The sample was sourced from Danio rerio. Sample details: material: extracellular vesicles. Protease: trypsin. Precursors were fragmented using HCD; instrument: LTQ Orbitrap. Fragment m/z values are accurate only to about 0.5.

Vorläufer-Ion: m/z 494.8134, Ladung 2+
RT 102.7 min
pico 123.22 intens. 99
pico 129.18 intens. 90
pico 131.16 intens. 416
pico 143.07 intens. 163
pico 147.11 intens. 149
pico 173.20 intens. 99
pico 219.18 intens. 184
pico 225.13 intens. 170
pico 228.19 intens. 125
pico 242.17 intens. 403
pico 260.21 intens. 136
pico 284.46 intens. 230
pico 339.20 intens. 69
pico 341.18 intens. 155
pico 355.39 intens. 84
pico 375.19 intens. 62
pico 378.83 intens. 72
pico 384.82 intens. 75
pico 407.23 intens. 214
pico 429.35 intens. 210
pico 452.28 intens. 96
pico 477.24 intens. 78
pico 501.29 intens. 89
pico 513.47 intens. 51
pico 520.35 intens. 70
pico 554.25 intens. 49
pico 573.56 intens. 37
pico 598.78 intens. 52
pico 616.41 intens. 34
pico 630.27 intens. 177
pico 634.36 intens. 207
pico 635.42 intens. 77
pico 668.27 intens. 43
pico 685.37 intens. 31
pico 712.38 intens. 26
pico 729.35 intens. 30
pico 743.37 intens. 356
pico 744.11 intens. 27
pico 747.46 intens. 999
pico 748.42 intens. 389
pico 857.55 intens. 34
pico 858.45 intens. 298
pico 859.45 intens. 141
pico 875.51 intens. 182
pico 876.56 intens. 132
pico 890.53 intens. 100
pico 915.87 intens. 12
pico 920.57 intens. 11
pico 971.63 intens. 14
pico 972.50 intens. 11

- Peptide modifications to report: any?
  No, none.

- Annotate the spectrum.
  147.11 (y1); 260.21 (y2); 407.23 (y3); 520.35 (y4); 634.36 (y5); 747.46 (y6); 875.51 (y7); 242.17 (b2); 355.39 (b3); 729.35 (b6); 129.18 (y1-18); 616.41 (y5-18); 857.55 (y7-18); 858.45 (y7-17); 225.13 (b2-17); 452.28 (b4-17); 712.38 (b6-17); 554.25 (a5); 635.42 (y5 M+1); 748.42 (y6 M+1); 859.45 (y7-17 M+1); 876.56 (y7 M+1)

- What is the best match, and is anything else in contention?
  LQLNLFLK
Confidence in the match: 0.99

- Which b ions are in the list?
  b2, b3 and b6.

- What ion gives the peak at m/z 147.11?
  m/z 147.11 is labelled y1, which refers to the last residue (K), charge 1+.